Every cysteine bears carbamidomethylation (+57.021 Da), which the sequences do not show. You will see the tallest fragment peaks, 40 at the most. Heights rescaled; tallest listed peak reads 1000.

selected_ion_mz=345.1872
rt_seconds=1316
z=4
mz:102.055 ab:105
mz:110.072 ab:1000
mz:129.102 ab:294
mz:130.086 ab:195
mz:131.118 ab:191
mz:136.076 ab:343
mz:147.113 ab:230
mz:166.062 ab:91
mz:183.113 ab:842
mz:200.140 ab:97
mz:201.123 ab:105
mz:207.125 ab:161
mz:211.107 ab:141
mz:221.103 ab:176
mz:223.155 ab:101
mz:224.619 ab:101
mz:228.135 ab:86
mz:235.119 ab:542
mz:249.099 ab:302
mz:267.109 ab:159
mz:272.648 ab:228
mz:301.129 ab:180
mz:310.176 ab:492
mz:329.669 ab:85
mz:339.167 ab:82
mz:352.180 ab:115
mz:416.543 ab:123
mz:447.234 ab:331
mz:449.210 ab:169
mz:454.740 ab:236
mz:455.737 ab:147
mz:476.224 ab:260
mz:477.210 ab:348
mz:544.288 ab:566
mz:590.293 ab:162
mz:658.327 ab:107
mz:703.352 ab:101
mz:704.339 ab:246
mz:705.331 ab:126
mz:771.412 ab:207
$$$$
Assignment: IQVEHLNPHYK
Chance of being right: 99%
Runners-up: none
Molecular formula: C63H96N18O17 | Theoretical neutral mass: 1376.7201 Da | Precursor error: -0.3 ppm | Cleavages seen: 7 of 10 | Neutral mass: 1376.720 Da
Identified fragments: 102.055 = E immonium | 110.072 = H immonium | 129.102 = y1-H2O | 130.086 = y1-NH3 | 136.076 = Y immonium | 147.113 = y1 | 200.140 = int. QV-CO | 207.125 = int. PH-CO | 228.135 = int. QV | 235.119 = int. PH | 249.099 = int. EH-H2O | 267.109 = int. EH | 272.648 = y4++ | 301.129 = int. HY | 310.176 = y2 | 329.669 = y5++ | 447.234 = y3 | 454.740 = y7++ | 544.288 = y4 | 590.293 = b5-NH3 | 658.327 = y5 | 771.412 = y6

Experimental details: Recorded for this sample: organism: Helicobacter pylori. Digestion of the proteins employed trypsin.